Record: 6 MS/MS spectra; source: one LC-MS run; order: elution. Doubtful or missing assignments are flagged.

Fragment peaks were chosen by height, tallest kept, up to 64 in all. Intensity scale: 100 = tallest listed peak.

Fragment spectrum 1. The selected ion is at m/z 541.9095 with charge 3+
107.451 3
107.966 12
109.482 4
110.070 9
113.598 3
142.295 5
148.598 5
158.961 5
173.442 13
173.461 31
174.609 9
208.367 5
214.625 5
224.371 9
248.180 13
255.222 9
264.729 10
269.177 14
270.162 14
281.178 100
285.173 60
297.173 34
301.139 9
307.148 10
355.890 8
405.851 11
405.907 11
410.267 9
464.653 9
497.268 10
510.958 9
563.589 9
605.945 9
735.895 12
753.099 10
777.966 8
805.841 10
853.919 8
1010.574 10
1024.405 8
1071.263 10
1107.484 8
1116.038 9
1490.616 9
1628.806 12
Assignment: no reliable match

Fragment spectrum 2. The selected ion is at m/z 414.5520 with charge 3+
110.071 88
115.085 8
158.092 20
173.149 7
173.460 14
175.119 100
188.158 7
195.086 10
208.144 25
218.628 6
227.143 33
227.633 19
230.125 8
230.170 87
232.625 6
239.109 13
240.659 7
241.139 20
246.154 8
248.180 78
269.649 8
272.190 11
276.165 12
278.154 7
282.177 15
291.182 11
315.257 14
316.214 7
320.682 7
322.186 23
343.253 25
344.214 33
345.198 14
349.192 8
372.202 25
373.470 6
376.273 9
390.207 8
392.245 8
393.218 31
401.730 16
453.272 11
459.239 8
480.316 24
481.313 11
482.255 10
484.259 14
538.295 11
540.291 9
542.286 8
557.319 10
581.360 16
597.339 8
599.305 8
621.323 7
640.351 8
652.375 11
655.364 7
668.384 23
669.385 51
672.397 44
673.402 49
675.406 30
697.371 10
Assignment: no reliable match

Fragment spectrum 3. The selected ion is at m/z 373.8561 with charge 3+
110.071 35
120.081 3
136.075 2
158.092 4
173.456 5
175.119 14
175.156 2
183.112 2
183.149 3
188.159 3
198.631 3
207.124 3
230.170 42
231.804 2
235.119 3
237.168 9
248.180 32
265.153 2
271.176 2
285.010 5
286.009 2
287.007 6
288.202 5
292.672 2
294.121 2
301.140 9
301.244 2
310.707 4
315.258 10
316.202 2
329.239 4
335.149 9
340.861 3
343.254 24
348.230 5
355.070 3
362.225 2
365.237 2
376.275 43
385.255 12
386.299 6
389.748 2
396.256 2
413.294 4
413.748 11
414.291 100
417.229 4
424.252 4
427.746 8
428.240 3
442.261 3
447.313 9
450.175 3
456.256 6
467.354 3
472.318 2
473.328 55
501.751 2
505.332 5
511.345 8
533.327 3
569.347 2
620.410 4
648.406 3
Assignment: (tmt)-VGFHDC(cam)R (0.45)
Assignments:
110.071 35 Imm-H
120.081 3 Imm-F
136.075 2 unknown
158.092 4 y1-NH3
173.456 5 unknown
175.119 14 y1
175.156 2 unknown
183.112 2 unknown
183.149 3 unknown
188.159 3 unknown
198.631 3 unknown
207.124 3 unknown
230.170 42 cleaved tag
231.804 2 unknown
235.119 3 unknown
237.168 9 unknown
248.180 32 unknown
265.153 2 unknown
271.176 2 unknown
285.010 5 unknown
286.009 2 unknown
287.007 6 unknown
288.202 5 unknown
292.672 2 unknown
294.121 2 y4++
301.140 9 unknown
301.244 2 a1
310.707 4 unknown
315.258 10 unknown
316.202 2 unknown
329.239 4 b1
335.149 9 y2
340.861 3 unknown
343.254 24 unknown
348.230 5 unknown
355.070 3 unknown
362.225 2 unknown
365.237 2 unknown
376.275 43 unknown
385.255 12 unknown
386.299 6 unknown
389.748 2 unknown
396.256 2 unknown
413.294 4 unknown
413.748 11 unknown
414.291 100 unknown
417.229 4 unknown
424.252 4 unknown
427.746 8 unknown
428.240 3 unknown
442.261 3 unknown
447.313 9 unknown
450.175 3 y3
456.256 6 unknown
467.354 3 unknown
472.318 2 unknown
473.328 55 unknown
501.751 2 unknown
505.332 5 a3
511.345 8 unknown
533.327 3 b3
569.347 2 unknown
620.410 4 unknown
648.406 3 unknown

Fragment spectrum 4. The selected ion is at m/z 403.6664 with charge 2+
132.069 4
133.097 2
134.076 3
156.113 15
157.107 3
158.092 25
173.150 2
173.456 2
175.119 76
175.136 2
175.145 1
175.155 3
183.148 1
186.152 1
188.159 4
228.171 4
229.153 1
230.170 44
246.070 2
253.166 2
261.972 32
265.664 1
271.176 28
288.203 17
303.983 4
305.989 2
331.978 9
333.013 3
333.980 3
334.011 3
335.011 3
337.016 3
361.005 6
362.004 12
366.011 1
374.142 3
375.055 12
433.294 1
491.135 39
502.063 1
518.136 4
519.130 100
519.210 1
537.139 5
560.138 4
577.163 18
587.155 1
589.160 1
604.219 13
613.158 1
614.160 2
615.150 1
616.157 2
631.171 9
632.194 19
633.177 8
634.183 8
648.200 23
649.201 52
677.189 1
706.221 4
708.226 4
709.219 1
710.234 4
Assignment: not identified

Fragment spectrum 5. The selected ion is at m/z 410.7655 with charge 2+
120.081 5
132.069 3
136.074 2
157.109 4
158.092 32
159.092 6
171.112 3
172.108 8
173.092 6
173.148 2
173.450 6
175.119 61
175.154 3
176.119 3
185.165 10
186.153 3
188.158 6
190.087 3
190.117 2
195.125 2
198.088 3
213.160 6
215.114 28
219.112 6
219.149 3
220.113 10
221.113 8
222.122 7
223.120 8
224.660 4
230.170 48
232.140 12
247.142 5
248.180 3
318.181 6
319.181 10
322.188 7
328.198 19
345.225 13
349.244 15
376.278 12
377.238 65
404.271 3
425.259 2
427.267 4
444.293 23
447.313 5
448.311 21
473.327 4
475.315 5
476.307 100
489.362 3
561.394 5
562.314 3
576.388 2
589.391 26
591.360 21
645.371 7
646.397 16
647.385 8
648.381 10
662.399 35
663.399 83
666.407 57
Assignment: unassigned

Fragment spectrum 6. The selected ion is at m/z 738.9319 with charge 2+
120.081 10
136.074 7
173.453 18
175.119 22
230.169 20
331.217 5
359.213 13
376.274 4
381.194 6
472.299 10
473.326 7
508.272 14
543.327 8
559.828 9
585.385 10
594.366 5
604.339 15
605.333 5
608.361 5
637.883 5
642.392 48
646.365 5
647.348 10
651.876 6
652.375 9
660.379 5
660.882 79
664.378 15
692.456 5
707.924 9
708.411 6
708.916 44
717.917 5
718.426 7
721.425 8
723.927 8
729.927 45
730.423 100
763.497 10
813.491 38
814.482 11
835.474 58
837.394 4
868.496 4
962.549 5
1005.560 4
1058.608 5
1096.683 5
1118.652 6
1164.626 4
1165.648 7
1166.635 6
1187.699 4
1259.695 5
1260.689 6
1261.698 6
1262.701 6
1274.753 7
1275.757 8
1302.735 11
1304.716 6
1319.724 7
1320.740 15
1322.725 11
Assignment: no reliable match

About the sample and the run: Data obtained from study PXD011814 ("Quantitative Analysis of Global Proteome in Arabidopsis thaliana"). The biological material was derived from Arabidopsis thaliana. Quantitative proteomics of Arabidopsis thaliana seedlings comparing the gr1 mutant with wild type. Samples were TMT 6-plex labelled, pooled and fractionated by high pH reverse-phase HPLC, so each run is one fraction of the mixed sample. Liquid nitrogen grinding, urea lysis, TCA precipitation, trypsin digestion, TMT 6-plex labelling, high pH RP-HPLC into 18 fractions, nanoLC-MS/MS on Q Exactive with EASY-nLC 1000. Proteins were subjected to digestion with trypsin. Which instrument and fragmentation? Q Exactive and HCD.